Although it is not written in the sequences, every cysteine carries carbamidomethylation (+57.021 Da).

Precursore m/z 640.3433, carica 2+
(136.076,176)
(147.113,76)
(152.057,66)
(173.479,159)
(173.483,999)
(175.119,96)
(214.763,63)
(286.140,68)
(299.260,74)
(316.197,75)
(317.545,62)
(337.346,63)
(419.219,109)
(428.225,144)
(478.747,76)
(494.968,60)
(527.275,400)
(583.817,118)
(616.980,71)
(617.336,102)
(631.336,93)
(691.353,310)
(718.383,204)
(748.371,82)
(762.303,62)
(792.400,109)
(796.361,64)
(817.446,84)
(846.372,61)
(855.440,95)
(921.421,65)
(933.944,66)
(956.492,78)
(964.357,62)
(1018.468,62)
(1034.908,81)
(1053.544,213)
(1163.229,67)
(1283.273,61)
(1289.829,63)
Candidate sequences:
- [+42.0106]-ALPTHTSLQNR, probability 99%
Elemental formula: C54H90N18O18
Theoretical neutral mass: 1278.6680 Da
Precursor mass error: +3.1 ppm
Share of listed intensity explained: 34%
Bond coverage: 7 of 10
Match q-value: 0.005
Species: Chlamydomonas reinhardtii
Precursor neutral mass: 1278.672 Da
Residues the ladder does not order: S7-N10
Matched peaks:
* 175.119 = y1+
* 419.219 = y7-H2O++
* 428.225 = y7++
* 478.747 = y8++
* 527.275 = y9++
* 583.817 = y10++
* 617.336 = y5+
* 631.336 = precursor-H2O++
* 718.383 = y6+
* 855.440 = y7+
* 956.492 = y8+
* 1053.544 = y9+

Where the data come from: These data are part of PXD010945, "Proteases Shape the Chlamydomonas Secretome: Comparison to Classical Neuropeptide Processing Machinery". Biological source: Chlamydomonas reinhardtii. Sample conditions: material: soluble secretome of mating gametes; extract: SDS-PAGE gel slice, tryptic digest. For digestion, trypsin was used. MS instrument: Orbitrap Fusion | fragmentation: HCD.